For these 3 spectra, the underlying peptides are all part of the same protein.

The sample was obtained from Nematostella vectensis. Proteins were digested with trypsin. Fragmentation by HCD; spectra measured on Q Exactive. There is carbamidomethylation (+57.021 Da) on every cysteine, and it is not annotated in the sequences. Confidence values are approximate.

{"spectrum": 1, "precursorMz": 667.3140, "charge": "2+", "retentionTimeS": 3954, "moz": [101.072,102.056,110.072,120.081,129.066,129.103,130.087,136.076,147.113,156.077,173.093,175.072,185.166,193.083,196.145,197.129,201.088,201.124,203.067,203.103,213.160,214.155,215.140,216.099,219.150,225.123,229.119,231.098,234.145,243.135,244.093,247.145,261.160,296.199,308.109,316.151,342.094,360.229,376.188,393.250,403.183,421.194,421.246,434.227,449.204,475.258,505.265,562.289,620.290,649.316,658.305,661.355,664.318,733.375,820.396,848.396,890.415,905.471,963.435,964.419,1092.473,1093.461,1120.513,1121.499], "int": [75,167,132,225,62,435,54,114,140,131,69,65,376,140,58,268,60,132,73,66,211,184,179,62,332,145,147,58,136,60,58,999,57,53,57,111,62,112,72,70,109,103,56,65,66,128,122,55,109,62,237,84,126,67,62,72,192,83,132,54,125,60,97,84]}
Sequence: QLEDDLDAAESK 0.99
Annotation:
| m/z | ion |
|---|---|
| 101.072 | a1 |
| 102.056 | imm E |
| 129.103 | y1-H2O |
| 130.087 | y1-NH3 |
| 147.113 | y1 |
| 214.155 | a2 |
| 225.123 | b2-NH3 |
| 234.145 | y2 |
| 434.227 | y4 |
| 505.265 | y5 |
| 620.290 | y6 |
| 658.305 | prec-H2O²⁺ |
| 733.375 | y7 |
| 848.396 | y8 |
| 963.435 | y9 |
| 1092.473 | y10 |

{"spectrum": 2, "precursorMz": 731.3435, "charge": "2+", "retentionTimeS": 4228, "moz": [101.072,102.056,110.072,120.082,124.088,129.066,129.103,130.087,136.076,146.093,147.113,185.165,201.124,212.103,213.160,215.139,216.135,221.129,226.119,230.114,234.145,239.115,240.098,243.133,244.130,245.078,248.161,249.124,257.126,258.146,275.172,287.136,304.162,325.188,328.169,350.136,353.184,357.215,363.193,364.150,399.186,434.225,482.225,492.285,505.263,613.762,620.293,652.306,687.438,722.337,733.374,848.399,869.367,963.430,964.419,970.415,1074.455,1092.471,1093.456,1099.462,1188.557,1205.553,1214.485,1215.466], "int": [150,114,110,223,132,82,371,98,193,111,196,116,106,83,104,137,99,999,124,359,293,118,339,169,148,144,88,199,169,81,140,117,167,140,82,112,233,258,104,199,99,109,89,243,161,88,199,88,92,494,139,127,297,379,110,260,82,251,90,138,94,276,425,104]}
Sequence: QQLEDDLDAAESK 0.99
Annotation:
| m/z | ion |
|---|---|
| 101.072 | a1 |
| 102.056 | imm E |
| 129.103 | y1-H2O |
| 130.087 | y1-NH3 |
| 147.113 | y1 |
| 216.135 | y2-H2O |
| 234.145 | y2 |
| 239.115 | b2-H2O |
| 240.098 | b2-NH3 |
| 257.126 | b2 |
| 353.184 | b3-NH3 |
| 363.193 | y3 |
| 434.225 | y4 |
| 505.263 | y5 |
| 620.293 | y6 |
| 722.337 | prec-H2O²⁺ |
| 733.374 | y7 |
| 848.399 | y8 |
| 963.430 | y9 |
| 1074.455 | y10-H2O |
| 1092.471 | y10 |
| 1205.553 | y11 |

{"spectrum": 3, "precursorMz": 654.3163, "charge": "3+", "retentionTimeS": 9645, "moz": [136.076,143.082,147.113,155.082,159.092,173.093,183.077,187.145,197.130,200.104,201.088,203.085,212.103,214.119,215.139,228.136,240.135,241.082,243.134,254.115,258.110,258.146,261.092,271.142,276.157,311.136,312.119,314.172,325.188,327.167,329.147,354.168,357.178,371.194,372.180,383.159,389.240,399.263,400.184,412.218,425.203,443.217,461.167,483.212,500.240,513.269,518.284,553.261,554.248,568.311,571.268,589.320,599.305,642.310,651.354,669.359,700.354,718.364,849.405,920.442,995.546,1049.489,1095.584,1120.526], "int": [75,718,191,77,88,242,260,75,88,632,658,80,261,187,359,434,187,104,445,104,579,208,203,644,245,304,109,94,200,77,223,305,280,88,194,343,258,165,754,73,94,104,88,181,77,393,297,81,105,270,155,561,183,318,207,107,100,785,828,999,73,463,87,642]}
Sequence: [+43.0058]-VQELEAQAEAMEAELEK 0.85; alternatively other 0.15
Annotation:
| m/z | ion |
|---|---|
| 143.082 | b1 |
| 147.113 | y1 |
| 173.093 | int EA-CO |
| 183.077 | int EA-H2O |
| 200.104 | int AQ |
| 201.088 | int EA |
| 203.085 | int AM |
| 215.139 | int EL-CO |
| 243.134 | int EL |
| 254.115 | b2-NH3 |
| 258.110 | int QE |
| 258.146 | y2-H2O |
| 261.092 | int ME |
| 271.142 | b2 |
| 276.157 | y2 |
| 311.136 | int EAQ-H2O |
| 314.172 | int LEA |
| 329.147 | int EAQ |
| 354.168 | int ELE-H2O |
| 371.194 | int QEL |
| 372.180 | int ELE |
| 383.159 | b3-NH3 |
| 389.240 | y3 |
| 400.184 | b3 |
| 425.203 | y7²⁺ |
| 443.217 | int ELEA |
| 500.240 | int QELE |
| 513.269 | b4 |
| 518.284 | y4 |
| 589.320 | y5 |
| 642.310 | b5 |
| 700.354 | y6-H2O |
| 718.364 | y6 |
| 849.405 | y7 |
| 920.442 | y8 |
| 1049.489 | y9 |
| 1120.526 | y10 |

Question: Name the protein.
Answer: Tropomyosin (NEMVEDRAFT_v1g237239, Q6S5G5).

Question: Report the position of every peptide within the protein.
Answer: QQLEDDLDAAESK (51-63), QLEDDLDAAESK (52-63), VQELEAQAEAMEAELEK (204-220).

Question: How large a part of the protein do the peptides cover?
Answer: Residues covered: 30; residues in the protein: 242; coverage: 12%.